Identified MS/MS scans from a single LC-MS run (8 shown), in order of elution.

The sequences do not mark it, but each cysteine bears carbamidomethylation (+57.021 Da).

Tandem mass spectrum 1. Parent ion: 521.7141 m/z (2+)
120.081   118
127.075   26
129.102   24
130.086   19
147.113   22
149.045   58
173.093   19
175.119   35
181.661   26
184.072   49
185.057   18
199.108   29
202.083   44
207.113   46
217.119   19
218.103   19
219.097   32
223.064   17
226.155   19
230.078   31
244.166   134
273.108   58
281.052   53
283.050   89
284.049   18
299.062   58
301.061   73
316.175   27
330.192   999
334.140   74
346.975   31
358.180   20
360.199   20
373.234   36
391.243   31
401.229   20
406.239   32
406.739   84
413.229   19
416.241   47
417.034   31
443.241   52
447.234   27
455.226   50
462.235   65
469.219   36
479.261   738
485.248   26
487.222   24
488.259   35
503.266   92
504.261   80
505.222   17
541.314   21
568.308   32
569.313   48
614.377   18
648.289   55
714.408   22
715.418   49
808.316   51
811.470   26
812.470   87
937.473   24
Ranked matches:
- SFCCGAGGAR - 0.90
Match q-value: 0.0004
What each peak is:
175.119,y1
360.199,y4
488.259,y6
648.289,y7
808.316,y8
207.113,a2
120.081,imm F

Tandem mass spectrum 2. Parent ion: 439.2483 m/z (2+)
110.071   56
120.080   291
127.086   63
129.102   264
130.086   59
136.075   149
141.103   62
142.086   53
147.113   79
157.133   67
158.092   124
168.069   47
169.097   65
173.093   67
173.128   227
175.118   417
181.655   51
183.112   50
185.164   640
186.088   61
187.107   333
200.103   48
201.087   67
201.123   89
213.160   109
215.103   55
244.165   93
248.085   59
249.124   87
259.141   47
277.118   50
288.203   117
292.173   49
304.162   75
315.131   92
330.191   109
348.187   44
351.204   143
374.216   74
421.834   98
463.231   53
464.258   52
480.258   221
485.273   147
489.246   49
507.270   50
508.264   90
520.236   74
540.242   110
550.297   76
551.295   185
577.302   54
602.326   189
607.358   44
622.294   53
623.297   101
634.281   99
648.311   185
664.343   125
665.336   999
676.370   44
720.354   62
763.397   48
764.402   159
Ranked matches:
- LVNAGFTR - 0.99
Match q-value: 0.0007
What each peak is:
175.118,y1
480.258,y4
551.295,y5
665.336,y6
764.402,y7
213.160,b2
602.326,b6
158.092,y1-NH3
259.141,y2-NH3
463.231,y4-NH3
648.311,y6-NH3
185.164,a2
186.088,internal-NA
249.124,internal-FT
120.080,imm F

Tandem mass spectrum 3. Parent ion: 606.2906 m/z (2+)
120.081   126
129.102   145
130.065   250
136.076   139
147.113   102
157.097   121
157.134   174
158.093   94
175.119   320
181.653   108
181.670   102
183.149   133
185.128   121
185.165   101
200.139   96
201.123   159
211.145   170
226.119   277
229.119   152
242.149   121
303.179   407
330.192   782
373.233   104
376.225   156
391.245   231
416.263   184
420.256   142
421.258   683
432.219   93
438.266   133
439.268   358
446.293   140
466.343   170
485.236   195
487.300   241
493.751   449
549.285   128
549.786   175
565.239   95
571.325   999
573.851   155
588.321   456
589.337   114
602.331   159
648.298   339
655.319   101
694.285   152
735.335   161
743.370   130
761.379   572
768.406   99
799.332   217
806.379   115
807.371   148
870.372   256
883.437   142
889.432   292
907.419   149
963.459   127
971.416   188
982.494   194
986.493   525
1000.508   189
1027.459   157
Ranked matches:
- LAGYLEQM(+15.99)DR - 0.90
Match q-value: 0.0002
What each peak is:
175.119,y1
565.239,y4
694.285,y5
807.371,y6
1027.459,y8
185.128,b2
242.149,b3
158.093,y1-NH3
743.370,y6-CH4SO
157.134,a2
136.076,imm Y

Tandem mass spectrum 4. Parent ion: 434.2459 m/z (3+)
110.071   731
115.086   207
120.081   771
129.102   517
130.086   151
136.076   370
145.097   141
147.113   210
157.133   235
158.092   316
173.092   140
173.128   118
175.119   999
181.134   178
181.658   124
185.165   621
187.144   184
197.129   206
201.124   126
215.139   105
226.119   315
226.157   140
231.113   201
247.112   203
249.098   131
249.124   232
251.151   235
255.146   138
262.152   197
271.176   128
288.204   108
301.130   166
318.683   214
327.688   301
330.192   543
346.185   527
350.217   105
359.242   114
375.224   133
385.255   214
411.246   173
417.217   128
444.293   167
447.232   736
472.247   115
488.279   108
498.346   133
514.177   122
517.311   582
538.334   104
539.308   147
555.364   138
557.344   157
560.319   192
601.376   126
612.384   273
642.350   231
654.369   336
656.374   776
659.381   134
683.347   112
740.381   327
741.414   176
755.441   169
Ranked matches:
- LDDKVAVITGGGR - 0.99
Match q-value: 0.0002
What each peak is:
175.119,y1
346.185,y4
447.232,y5
560.319,y6
659.381,y7
330.192,y7++
472.247,b4
642.350,b6
741.414,b7
158.092,y1-NH3
201.124,a2

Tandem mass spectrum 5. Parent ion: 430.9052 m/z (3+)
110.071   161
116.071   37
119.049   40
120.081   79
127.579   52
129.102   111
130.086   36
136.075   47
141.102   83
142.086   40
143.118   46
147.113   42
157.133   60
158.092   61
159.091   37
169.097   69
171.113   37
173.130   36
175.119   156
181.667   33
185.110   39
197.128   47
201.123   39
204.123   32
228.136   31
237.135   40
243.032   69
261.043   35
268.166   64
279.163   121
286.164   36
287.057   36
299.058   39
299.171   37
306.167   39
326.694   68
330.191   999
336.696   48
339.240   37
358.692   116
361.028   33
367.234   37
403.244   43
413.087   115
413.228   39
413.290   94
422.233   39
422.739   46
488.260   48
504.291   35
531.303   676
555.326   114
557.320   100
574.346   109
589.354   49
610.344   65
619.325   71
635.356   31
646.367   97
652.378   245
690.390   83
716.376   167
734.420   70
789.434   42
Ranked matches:
- APAVVHPPSM(+15.99)LR - 0.90
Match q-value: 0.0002
What each peak is:
175.119,y1
619.325,y5
716.376,y6
358.692,y6++
169.097,b2
336.696,b7++
158.092,y1-NH3
555.326,y5-CH4SO
652.378,y6-CH4SO
326.694,y6-CH4SO++
789.434,y7-CH4SO
557.320,b6-H2O
279.163,b6-H2O++
141.102,a2
268.166,internal-PAV
367.234,internal-PAVV
504.291,internal-PAVVH
110.071,imm H

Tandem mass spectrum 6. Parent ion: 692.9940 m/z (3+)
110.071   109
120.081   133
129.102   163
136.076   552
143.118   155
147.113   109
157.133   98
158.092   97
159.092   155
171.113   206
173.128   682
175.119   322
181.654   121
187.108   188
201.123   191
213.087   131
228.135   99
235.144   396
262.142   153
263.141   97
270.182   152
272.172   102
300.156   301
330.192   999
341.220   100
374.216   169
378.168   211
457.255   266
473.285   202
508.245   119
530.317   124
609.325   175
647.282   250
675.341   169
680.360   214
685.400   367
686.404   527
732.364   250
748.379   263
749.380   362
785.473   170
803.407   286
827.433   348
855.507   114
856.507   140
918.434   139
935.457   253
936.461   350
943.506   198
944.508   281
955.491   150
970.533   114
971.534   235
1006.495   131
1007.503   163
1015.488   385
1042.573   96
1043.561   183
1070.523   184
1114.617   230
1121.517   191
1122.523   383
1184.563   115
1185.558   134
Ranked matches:
- GWGSTMVLTEPDAGSDVGAAR - 0.90
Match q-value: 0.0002
What each peak is:
175.119,y1
374.216,y4
473.285,y5
675.341,y7
732.364,y8
803.407,y9
918.434,y10
1015.488,y11
508.245,y11++
158.092,y1-NH3
159.092,imm W

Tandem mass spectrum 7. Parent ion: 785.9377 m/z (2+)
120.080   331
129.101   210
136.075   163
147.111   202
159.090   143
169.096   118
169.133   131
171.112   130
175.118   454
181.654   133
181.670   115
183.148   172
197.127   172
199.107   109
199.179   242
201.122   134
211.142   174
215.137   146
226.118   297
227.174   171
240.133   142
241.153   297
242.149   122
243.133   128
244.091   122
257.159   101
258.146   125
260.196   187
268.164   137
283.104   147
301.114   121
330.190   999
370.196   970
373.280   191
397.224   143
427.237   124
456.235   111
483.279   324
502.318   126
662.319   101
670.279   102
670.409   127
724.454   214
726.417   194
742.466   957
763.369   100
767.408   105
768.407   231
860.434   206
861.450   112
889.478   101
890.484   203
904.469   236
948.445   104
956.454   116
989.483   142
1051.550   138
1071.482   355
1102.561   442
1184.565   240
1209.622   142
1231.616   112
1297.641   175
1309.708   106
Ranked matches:
- LILEIEGETVVEAR - 0.90
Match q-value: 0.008
What each peak is:
175.118,y1
860.434,y8
989.483,y9
1102.561,y10
1231.616,y11
227.174,b2
199.179,a2

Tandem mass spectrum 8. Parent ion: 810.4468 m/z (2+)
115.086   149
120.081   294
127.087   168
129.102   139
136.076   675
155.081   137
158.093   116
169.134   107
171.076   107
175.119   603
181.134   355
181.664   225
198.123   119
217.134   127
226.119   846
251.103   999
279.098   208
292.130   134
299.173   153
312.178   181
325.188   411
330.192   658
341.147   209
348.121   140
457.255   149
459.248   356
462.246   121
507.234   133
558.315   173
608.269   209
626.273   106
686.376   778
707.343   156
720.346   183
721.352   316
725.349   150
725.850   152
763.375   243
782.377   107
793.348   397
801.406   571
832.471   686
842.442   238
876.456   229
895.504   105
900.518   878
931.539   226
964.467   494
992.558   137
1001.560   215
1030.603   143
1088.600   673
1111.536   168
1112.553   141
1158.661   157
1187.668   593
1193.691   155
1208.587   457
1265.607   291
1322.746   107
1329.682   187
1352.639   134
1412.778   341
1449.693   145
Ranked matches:
- QGLYQVVPGIYQVR - 0.90
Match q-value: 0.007
What each peak is:
175.119,y1
832.471,y7
931.539,y8
1030.603,y9
1158.661,y10
299.173,b3
1329.682,b12-NH3
158.093,a2
136.076,imm Y
Another precursor seems to contribute: DYSTQNASGGPSGPFYDGAVFHR, charge 3, m/z 810.70; its peaks: b2 279.098, y2 312.178, y3 459.248, y4 558.315, y6 686.376, y7 801.406, y8 964.467, y9 1111.536, y10 1208.587, y11 1265.607, y12 1352.639, y13 1449.693

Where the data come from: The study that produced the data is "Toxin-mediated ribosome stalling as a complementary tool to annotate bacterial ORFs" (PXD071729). Sample organism: Mycobacterium tuberculosis H37Rv. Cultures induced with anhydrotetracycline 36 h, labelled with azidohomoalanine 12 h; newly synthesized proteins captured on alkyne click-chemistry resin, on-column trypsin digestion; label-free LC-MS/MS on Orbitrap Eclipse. Proteolysis: trypsin. The data come from Orbitrap Eclipse.